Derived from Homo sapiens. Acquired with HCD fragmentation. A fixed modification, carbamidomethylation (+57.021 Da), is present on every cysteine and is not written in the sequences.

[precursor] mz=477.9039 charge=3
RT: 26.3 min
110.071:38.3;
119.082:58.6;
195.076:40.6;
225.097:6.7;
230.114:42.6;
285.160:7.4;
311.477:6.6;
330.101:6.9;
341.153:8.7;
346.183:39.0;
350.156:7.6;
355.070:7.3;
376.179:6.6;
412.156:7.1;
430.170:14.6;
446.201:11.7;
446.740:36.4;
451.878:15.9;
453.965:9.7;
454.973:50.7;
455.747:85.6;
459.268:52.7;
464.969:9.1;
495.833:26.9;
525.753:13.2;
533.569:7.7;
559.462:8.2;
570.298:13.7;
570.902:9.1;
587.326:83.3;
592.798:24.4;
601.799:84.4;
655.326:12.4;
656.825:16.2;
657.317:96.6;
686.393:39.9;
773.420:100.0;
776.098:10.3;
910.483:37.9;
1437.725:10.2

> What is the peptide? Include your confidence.
TQYEHSVQINRG (near certain)

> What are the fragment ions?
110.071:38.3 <immonium H>;
119.082:58.6 <?>;
195.076:40.6 <?>;
225.097:6.7 <int. HS>;
230.114:42.6 <b2>;
285.160:7.4 <?>;
311.477:6.6 <?>;
330.101:6.9 <?>;
341.153:8.7 <?>;
346.183:39.0 <y3>;
350.156:7.6 <?>;
355.070:7.3 <?>;
376.179:6.6 <?>;
412.156:7.1 <?>;
430.170:14.6 <int. YEH>;
446.201:11.7 <?>;
446.740:36.4 <y8-H2O^2+>;
451.878:15.9 <?>;
453.965:9.7 <?>;
454.973:50.7 <?>;
455.747:85.6 <y8^2+>;
459.268:52.7 <y4>;
464.969:9.1 <?>;
495.833:26.9 <?>;
525.753:13.2 <?>;
533.569:7.7 <?>;
559.462:8.2 <?>;
570.298:13.7 <y5-NH3>;
570.902:9.1 <?>;
587.326:83.3 <y5>;
592.798:24.4 <y10-H2O^2+>;
601.799:84.4 <y10^2+>;
655.326:12.4 <?>;
656.825:16.2 <y11-H2O^2+>;
657.317:96.6 <y11-NH3^2+>;
686.393:39.9 <y6>;
773.420:100.0 <y7>;
776.098:10.3 <?>;
910.483:37.9 <y8>;
1437.725:10.2 <?>

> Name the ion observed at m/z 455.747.
At m/z 455.747: y8^2+, corresponding to the last 8 residues (HSVQINRG), charge 2+.

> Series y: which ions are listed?
y3, y4, y5, y6, y7, y8 and y10.